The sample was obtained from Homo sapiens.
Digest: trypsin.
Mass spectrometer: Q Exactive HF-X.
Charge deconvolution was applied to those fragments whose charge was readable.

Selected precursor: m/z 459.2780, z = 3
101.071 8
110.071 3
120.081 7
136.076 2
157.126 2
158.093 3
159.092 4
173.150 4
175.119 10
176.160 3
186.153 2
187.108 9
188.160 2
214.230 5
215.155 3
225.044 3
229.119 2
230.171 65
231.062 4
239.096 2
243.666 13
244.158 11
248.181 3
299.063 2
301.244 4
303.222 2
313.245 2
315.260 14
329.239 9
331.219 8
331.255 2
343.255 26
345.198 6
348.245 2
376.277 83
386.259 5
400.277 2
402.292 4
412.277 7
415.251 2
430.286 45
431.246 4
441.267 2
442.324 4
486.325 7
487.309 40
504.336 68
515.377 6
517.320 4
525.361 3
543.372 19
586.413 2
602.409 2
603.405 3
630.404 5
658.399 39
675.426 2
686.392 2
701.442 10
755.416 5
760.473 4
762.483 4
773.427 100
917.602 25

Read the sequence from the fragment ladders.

Precursor m/z = 459.2780, charge = 3+, neutral mass = 1374.812 Da.

Start at 19.018 (water plus a proton) and follow the y series from the C-terminus:
y1 376.277: +357.259 = K(+229.16)
y2 504.336: +128.059 = Q
y3 603.405: +99.069 = V
From the last y ion to the whole peptide (MH+): 772.41 = a gap of unknown composition

The b-ion series, read from the N-terminus, with a start of 1.007 (one proton):
b1 343.255: +342.248 = L/I with the terminal +229.16
b2 430.286: +87.031 = S
b3 543.372: +113.086 = L/I
b4 658.399: +115.027 = D
b5 773.427: +115.028 = D
Subtracting water and the last b ion from MH+: 584.38 = a gap of unknown composition

We match the spectrum to [TMT6plex]-LSLDDVQK[TMT6plex], calculated mass 1374.812 Da. The masses do not tell L from I, so that choice is not read from the ladders.

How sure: 0.99
Peak annotations:
101.071: Imm-Q
229.119: int. LD
230.171: tag ion
231.062: int. DD
244.158: y2-NH3++
315.260: a1
343.255: b1
345.198: y7+++
376.277: y1
402.292: a2
412.277: b2-H2O
430.286: b2
486.325: y2-H2O
487.309: y2-NH3
504.336: y2
515.377: a3
525.361: b3-H2O
543.372: b3
603.405: y3
630.404: a4
658.399: b4
755.416: b5-H2O
773.427: b5